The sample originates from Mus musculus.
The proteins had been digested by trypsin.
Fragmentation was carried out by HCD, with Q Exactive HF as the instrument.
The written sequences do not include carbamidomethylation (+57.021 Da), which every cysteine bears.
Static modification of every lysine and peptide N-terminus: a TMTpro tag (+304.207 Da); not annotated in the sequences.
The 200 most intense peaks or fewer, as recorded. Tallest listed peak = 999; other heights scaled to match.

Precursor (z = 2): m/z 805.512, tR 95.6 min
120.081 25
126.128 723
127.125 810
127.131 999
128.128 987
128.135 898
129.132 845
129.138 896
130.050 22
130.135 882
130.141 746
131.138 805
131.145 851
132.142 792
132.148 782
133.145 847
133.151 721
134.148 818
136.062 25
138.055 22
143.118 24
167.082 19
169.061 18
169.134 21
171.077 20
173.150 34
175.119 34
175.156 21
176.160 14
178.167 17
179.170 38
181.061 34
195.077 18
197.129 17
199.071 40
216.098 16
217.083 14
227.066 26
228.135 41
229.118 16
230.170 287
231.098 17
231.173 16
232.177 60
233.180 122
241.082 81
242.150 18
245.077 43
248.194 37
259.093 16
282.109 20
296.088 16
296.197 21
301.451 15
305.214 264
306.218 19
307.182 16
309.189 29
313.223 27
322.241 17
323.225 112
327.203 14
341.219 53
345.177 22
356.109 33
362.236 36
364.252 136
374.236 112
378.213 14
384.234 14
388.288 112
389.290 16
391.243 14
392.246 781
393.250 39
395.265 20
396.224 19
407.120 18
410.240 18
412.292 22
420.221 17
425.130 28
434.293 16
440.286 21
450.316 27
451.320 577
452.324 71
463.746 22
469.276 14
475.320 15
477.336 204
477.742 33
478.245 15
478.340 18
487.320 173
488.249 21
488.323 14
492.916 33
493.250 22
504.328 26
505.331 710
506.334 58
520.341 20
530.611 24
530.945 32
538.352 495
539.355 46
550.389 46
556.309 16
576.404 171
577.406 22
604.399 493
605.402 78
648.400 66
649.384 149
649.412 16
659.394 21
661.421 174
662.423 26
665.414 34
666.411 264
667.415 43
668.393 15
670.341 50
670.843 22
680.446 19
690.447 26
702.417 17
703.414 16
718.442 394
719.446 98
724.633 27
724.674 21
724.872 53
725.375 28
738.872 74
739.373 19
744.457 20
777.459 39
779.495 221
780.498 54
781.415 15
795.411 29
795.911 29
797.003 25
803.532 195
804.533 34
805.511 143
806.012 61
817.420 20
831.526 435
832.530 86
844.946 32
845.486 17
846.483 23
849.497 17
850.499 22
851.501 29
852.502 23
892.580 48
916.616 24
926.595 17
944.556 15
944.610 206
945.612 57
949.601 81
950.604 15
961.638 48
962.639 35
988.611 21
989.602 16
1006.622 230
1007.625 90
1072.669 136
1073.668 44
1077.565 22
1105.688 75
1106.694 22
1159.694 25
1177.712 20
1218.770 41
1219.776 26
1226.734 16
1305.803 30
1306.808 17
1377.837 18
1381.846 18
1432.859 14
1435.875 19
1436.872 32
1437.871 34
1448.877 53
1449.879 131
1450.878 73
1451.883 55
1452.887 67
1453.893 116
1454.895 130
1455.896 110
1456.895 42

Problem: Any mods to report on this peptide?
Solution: No reportable modification.

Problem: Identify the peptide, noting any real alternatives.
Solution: SIVGGLLQSK 99%

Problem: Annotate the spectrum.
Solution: 451.320 [y1] | 538.352 [y2] | 666.411 [y3] | 779.495 [y4] | 892.580 [y5] | 949.601 [y6] | 1006.622 [y7] | 1105.688 [y8] | 1218.770 [y9] | 392.246 [b1] | 505.331 [b2] | 604.399 [b3] | 661.421 [b4] | 718.442 [b5] | 831.526 [b6] | 944.610 [b7] | 1072.669 [b8] | 1159.694 [b9] | 434.293 [y1-17] | 520.341 [y2-18] | 648.400 [y3-18] | 649.384 [y3-17] | 988.611 [y7-18] | 989.602 [y7-17] | 487.320 [b2-18] | 926.595 [b7-18] | 364.252 [a1] | 477.336 [a2] | 576.404 [a3] | 690.447 [a5] | 803.532 [a6] | 916.616 [a7] | 797.003 [parent-17^2] | 805.511 [parent^2] | 216.098 [int QS] | 228.135 [int GGL] | 242.150 [int LQ] | 327.203 [int IVGG] | 341.219 [int GGLL] | 305.214 [cleaved tag] | 126.128 [reporter] | 127.125 [reporter] | 127.131 [reporter] | 128.128 [reporter] | 128.135 [reporter] | 129.132 [reporter] | 129.138 [reporter] | 130.135 [reporter] | 130.141 [reporter] | 131.138 [reporter] | 131.145 [reporter] | 132.142 [reporter] | 132.148 [reporter] | 133.145 [reporter] | 133.151 [reporter] | 134.148 [reporter] | 306.218 [cleaved tag isotope] | 393.250 [b1 isotope] | 452.324 [y1 isotope] | 478.340 [a2 isotope] | 488.323 [b2-18 isotope] | 506.334 [b2 isotope] | 539.355 [y2 isotope] | 577.406 [a3 isotope] | 605.402 [b3 isotope] | 662.423 [b4 isotope] | 667.415 [y3 isotope] | 719.446 [b5 isotope] | 780.498 [y4 isotope] | 804.533 [a6 isotope] | 806.012 [parent^2 isotope] | 832.530 [b6 isotope] | 945.612 [b7 isotope] | 950.604 [y6 isotope] | 1007.625 [y7 isotope] | 1073.668 [b8 isotope] | 1106.694 [y8 isotope] | 1219.776 [y9 isotope]

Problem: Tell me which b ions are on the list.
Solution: b1, b2, b3, b4, b5, b6, b7, b8 and b9.

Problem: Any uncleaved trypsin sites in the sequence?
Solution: Zero.

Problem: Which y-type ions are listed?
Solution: y1, y2, y3, y4, y5, y6, y7, y8 and y9.

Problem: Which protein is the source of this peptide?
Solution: Nuclear pore complex protein Nup98-Nup96 (Nup98, Q6PFD9), residues 1042 to 1051.